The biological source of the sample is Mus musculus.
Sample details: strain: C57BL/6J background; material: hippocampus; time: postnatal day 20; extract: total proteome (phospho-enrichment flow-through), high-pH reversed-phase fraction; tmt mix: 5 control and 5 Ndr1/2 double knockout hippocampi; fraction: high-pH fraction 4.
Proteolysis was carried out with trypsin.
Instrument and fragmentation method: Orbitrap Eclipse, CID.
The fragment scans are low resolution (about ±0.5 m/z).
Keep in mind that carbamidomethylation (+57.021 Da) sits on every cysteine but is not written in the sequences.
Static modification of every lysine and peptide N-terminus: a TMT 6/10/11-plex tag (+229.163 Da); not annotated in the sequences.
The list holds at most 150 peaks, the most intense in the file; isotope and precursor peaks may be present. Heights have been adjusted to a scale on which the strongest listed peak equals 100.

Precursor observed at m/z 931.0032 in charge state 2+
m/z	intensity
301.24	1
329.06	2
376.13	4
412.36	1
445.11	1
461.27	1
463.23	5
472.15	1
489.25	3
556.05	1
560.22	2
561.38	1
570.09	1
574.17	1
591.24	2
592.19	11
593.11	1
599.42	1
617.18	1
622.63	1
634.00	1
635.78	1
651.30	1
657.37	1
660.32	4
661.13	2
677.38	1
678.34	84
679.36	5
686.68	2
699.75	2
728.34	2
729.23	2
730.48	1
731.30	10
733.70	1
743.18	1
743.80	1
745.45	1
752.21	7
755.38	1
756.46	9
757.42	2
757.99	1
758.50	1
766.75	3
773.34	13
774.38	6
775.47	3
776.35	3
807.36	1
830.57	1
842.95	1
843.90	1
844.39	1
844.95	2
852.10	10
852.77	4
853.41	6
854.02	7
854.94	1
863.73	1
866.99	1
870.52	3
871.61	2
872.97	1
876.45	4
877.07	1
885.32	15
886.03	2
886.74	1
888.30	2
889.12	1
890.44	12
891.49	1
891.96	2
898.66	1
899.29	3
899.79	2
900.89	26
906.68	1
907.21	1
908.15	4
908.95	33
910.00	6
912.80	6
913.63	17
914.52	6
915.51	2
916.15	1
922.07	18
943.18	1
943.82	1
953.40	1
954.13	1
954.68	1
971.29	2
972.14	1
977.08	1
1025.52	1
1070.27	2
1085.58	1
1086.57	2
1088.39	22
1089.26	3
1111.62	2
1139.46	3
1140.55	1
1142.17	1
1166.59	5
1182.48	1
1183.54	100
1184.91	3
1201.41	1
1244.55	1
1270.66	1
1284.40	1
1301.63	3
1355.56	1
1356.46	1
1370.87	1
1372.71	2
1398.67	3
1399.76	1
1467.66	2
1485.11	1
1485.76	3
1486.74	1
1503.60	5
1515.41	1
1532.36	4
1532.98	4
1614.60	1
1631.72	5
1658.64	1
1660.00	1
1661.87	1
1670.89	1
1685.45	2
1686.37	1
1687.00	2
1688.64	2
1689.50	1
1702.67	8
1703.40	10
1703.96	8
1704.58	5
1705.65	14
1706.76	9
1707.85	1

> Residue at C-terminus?
The residue is lysine (K).

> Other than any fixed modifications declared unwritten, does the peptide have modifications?
No, nothing to report.

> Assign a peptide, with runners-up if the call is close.
1. VCAGRPTPDSQSK 0.99

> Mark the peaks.
y1 (376.13), y2 (463.23), y4 (678.34), y6 (890.44), y8 (1088.39), y10 (1301.63), y12++ (766.75), b1 (329.06), b2 (489.25), b3 (560.22), b5 (773.34), b6 (870.52), b9 (1183.54), b9++ (592.19), b11 (1398.67), b12 (1485.76), y4-H2O (660.32), b5-NH3 (756.46), b6-NH3 (853.41), b9-NH3 (1166.59), p-H2O++ (922.07), b3 isotope (561.38), y4-H2O isotope (661.13), y4 isotope (679.36), b5-NH3 isotope (757.42), b5 isotope (774.38), y6 isotope (891.49), y8 isotope (1089.26), b11 isotope (1399.76), b12 isotope (1486.74)

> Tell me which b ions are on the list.
b1, b2, b3, b5, b6, b9, b11 and b12.

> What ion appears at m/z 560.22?
mz=560.22; ion=b3; description=the first 3 residues (VCA), charge 1+